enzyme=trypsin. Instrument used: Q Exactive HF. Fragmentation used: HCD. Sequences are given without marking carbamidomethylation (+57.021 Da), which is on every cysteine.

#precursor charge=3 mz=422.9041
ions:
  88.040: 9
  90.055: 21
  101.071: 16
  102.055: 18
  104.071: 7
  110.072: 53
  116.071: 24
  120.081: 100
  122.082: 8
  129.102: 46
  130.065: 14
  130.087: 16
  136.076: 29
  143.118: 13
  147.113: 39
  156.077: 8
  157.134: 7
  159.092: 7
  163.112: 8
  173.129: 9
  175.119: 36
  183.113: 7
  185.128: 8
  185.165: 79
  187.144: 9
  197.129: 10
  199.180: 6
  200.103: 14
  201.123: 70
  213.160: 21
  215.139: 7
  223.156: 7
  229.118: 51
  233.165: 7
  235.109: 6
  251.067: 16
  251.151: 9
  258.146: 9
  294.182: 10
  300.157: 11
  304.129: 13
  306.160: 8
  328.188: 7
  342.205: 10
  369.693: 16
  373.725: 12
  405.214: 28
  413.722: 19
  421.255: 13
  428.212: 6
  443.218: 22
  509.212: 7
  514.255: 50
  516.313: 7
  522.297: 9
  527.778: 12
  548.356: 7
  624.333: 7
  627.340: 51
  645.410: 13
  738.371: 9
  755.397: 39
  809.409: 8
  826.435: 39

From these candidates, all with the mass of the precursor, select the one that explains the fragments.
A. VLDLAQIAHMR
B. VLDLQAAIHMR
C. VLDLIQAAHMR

A: VLDLAQIAHMR. Compare the matched b and y ions: 11 for A, 9 for B and 9 for C.

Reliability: 99%
Identified fragments: 88.040: immonium D, 101.071: immonium Q, 110.072: immonium H, 175.119: y1, 185.165: a2, 213.160: b2, 300.157: int DLA, 306.160: y2, 328.188: b3, 342.205: int LDL, 369.693: y6-NH3 2+, 413.722: y7 2+, 428.212: int DLAQ, 443.218: y3, 514.255: y4, 527.778: y9 2+, 627.340: y5, 738.371: y6-NH3, 755.397: y6, 809.409: y7-NH3, 826.435: y7